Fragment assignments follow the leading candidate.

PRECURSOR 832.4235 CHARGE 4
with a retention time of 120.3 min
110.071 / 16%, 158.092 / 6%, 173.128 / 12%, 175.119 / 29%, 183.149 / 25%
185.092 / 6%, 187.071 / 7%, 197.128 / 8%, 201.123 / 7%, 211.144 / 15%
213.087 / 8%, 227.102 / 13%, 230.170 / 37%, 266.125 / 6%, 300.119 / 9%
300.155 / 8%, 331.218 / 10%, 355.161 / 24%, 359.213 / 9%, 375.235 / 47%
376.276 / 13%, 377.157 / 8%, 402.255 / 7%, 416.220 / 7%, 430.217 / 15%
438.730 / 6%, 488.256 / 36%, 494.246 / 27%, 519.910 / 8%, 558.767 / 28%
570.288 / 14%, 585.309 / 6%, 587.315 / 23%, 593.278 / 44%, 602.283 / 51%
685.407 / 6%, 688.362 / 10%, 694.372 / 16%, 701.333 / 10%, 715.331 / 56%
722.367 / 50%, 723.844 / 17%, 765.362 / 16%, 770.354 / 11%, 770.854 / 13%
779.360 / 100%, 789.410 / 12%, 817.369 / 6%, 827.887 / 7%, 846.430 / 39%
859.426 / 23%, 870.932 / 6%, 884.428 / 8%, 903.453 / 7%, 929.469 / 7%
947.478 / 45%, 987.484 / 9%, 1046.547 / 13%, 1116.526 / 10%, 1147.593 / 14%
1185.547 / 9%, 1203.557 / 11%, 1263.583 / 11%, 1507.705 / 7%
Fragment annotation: 779.360 b11^2, 715.331 b10^2, 602.283 b8^2, 722.367 b4, 375.235 y3, 947.478 y9, 593.278 b8-H2O^2, 846.430 y8, 230.170 cleaved tag, 488.256 b2, 175.119 y1, 558.767 b7^2, 494.246 b6^2, 183.149 int. PL-CO, 355.161 int. PEQ, 587.315 y5, 859.426 b5, 694.372 a4, 110.071 imm H, 430.217 b5^2, 211.144 int. PL, 1147.593 y11, 570.288 y5-NH3, 1046.547 y10, 770.854 b11-NH3^2, 227.102 int. EP, 173.128 int. TV-CO, 789.410 y7, 1203.557 b8, 770.354 b11-H2O^2, 1116.526 b7, 331.218 a1, 688.362 y6, 987.484 b6, 300.119 int. PDS, 359.213 b1, 1185.547 b8-H2O, 519.910 b11^3, 884.428 b13^2, 213.087 int. PD, 300.155 int. LGE, 827.887 b12^2, 929.469 y9-H2O, 201.123 int. TV, 187.071 int. GE, 585.309 b3, 185.092 int. SP, 266.125 int. HQ, 158.092 y1-NH3
Best hit: [TMT6plex]-EEPHHQESPEQPLLGELTVTGTTPDSLR
Match confidence: 99%
Alternative assignments: none
PTMs: a TMT 6/10/11-plex tag on the N-terminus | Monoisotopic mass: 3325.6629 Da | Precursor mass error: +0.6 ppm | Intensity explained: 88% | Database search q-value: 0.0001 | Precursor neutral mass: 3325.665 Da | Residues the ladder does not order: P9-E10, L14-L17, P24-D25, S26-L27

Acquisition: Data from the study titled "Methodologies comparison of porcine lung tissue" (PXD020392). Derived from Sus scrofa domesticus. Lung proteins extracted by boiling in SDS/NP-40 lysis buffer, BCA and in-gel quantitation, TMT 11-plex labelling, peptide fractionation, Orbitrap LC-MS with MS2, SPS-MS3 or RTS-MS3 acquisition. Sample conditions: material: lung tissue; tmt mix: control and hydrogen sulfide inhalation lung samples; fraction: fraction 4. Cleaved with trypsin. The fragmentation method was HCD, and the measurements were made on Orbitrap Fusion Lumos.